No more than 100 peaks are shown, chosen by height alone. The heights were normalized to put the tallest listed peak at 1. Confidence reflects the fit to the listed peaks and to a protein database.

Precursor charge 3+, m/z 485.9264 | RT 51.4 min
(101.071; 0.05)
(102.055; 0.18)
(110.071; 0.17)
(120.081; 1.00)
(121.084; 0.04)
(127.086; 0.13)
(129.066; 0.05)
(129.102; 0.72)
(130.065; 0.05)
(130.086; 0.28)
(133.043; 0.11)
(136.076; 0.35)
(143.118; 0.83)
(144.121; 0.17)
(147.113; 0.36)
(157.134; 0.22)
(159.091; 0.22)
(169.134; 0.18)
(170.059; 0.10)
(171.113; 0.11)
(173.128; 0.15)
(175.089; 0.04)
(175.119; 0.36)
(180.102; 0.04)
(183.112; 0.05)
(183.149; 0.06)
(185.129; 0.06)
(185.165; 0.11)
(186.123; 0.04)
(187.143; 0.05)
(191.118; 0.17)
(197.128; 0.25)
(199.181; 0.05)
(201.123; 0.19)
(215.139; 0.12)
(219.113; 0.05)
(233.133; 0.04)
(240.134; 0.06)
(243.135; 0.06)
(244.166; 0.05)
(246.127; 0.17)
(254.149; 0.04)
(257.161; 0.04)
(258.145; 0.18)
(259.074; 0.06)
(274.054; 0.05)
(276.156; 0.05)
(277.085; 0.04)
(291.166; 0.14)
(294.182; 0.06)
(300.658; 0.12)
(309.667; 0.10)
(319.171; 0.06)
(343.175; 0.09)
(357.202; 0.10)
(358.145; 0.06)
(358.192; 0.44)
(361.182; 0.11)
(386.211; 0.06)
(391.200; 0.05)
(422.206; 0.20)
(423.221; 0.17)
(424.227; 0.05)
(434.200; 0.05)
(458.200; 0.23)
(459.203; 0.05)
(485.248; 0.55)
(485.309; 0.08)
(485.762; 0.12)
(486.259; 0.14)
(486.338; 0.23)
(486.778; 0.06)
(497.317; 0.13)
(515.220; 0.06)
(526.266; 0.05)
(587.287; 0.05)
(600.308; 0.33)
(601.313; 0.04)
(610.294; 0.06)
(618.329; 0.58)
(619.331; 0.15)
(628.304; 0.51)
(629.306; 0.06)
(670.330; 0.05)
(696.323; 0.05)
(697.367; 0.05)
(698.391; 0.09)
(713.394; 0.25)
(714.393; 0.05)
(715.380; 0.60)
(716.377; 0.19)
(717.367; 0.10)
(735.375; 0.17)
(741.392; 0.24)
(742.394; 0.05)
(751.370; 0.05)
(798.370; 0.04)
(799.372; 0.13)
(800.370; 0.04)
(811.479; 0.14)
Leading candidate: EGRN[Deamidated]GILPPVMSGK (very high, 98%)
PTMs: deamidation on N4; Formula: C62H106N18O20S; Theoretical neutral mass: 1454.7551 Da; Precursor mass error: +1.5 ppm; Explained intensity: 40%; Bonds covered: 9 of 13; Protein: GH16 domain-containing protein (DPMN_188878, A0A9D4DRI8); Protein's organism: Dreissena polymorpha; Neutral mass: 1454.757 Da; Residues whose order the peaks leave open: E1-R3, P9-V10, S12-G13
Fragment annotation:
129.102: y1-18
715.380: y7
618.329: y6
628.304: b6
358.192: y7^2
147.113: y1
600.308: y6-18
130.086: y1-17
713.394: a7
741.392: b7
458.200: b4
422.206: y4
716.377: y7 M+1
102.055: a1
619.331: y6 M+1
291.166: y3
300.658: y6-18^2
309.667: y6^2
343.175: b3
629.306: b6 M+1
515.220: b5
610.294: b6-18
294.182: int(PPV)
459.203: b4 M+1
697.367: y7-18
742.394: b7 M+1
714.393: a7 M+1
186.123: y2-18
601.313: y6-18 M+1

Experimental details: This one is from Dreissena polymorpha. The protein sample was treated with trypsin for digestion. Instrument of acquisition: Q Exactive.